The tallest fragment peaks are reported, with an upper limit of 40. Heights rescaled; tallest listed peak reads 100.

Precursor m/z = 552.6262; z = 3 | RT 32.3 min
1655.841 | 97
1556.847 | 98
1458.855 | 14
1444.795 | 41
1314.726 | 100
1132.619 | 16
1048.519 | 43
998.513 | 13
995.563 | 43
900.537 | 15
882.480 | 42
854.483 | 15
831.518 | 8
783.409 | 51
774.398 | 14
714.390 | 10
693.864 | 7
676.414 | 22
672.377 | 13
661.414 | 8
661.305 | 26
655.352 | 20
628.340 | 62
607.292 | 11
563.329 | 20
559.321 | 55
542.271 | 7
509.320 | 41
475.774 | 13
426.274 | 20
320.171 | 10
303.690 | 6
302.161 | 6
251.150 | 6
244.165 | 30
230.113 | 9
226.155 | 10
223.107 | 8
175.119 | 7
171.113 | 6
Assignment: IQRQEQVIHLS(+79.97)PK
Reliability: secure, 99%
Calculated monoisotopic mass: 1654.8556 Da
Share of listed intensity explained: 46%
Bond coverage: 6 of 12
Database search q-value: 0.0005
Order not shown by the fragments: I1-E5, L10-S11, P12-K13
Fragment annotation:
| m/z | ion |
|---|---|
| 1314.726 | b11-H3PO4+ |
| 783.409 | b6+ |
| 995.563 | b8+ |
| 882.480 | b7+ |
| 1444.795 | y12-H3PO4+ |
| 244.165 | y2+ |
| 661.305 | y5+ |
| 676.414 | y6-H3PO4+ |
| 426.274 | y4-H3PO4+ |
| 563.329 | y5-H3PO4+ |
| 655.352 | b5+ |
| 1132.619 | b9+ |
| 854.483 | a7+ |
| 774.398 | y6+ |
| 226.155 | y2-H2O+ |
| 542.271 | QRQE internal |
| 251.150 | IH internal |

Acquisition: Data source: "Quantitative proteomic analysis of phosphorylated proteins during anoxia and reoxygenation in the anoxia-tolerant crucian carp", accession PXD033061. organism=Carassius carassius. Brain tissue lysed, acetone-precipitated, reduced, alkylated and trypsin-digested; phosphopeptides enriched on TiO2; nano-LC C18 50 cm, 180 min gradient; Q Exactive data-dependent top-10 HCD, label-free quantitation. Sample details: material: brain; extract: phosphopeptides (TiO2 enrichment). The digesting enzyme was trypsin. What were the spectra measured on? Q Exactive.